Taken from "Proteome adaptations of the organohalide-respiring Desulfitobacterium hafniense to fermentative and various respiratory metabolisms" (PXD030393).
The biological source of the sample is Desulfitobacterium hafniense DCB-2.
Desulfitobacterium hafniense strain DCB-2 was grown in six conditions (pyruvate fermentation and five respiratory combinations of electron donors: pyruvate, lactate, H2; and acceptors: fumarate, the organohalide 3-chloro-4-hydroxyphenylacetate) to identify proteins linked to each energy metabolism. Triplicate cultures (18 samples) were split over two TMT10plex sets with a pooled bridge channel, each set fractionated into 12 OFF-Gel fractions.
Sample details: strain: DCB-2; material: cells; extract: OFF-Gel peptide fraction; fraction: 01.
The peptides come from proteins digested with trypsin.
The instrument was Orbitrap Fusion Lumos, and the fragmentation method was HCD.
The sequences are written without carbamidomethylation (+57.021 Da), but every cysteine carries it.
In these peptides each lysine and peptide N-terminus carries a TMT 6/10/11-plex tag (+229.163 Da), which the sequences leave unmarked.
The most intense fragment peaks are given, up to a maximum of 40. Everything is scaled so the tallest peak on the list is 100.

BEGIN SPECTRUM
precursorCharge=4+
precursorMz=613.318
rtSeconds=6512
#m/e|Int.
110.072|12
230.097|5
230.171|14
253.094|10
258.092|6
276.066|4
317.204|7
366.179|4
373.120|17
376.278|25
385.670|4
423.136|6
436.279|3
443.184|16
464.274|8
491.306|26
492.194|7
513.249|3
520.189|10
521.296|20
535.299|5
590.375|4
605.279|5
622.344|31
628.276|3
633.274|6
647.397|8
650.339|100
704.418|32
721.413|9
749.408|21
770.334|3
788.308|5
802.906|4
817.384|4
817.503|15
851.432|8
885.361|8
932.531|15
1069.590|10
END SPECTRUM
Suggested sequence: SFGEVPCDFLHDIGGVDK (0.99)
Mods: only the fixed ones; Molecular formula: C104[13C]8H170N24[15N]2O33S; Calculated mass: 2449.2353 Da; Intensity explained: 91%; Organism: Desulfitobacterium hafniense; Order not shown by the fragments: C7-L10
Annotation:
imm(H)	110.072
internal PC-CO	230.097
tag ion	230.171
internal HD	253.094
internal PC	258.092
internal CD	276.066
b_1	317.204
internal LHD	366.179
internal PCD	373.120
y_1	376.278
internal CDF	423.136
a_2	436.279
b_2	464.274
y_2	491.306
internal DFLH	513.249
internal PCDF	520.189
b_3	521.296
y_8^2+	535.299
y_3	590.375
a_4	622.344
internal PCDFL	633.274
y_4	647.397
b_4	650.339
y_5	704.418
a_5	721.413
b_5	749.408
internal PCDFLH	770.334
y_12^2+	802.906
b_12^2+	817.384
y_6	817.503
y_13^2+	851.432
y_7	932.531
y_8	1069.590